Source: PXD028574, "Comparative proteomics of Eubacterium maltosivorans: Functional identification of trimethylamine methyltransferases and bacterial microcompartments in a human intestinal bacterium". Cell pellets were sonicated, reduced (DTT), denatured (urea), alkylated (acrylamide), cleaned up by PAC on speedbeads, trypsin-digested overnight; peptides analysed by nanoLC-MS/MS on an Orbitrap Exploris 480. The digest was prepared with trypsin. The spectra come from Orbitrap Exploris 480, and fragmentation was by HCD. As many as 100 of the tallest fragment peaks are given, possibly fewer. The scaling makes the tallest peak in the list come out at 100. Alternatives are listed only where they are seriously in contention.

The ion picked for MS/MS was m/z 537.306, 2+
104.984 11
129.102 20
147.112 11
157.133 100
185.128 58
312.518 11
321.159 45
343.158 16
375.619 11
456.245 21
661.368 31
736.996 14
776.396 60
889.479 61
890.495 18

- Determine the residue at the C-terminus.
  It is lysine (K).

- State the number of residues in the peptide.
  A total of 9 residues.

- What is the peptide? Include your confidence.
  * ALLDLNIC(pam)K (confidence 0.90)

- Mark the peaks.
  a2: 157.13
y7: 889.48
y6: 776.40
b2: 185.13
y2: 321.16
y5: 661.37
LDLN internal: 456.25
y1-H2O: 129.10
DLN internal: 343.16
y1: 147.11

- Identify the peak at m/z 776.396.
  The ion observed at m/z 776.396 is y6. It represents the last 6 residues (DLNICK), charge 1+.

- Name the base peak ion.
  m/z 157.133 = a2; the first 2 residues (AL), charge 1+, minus CO.

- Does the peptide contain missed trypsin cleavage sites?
  No missed cleavages.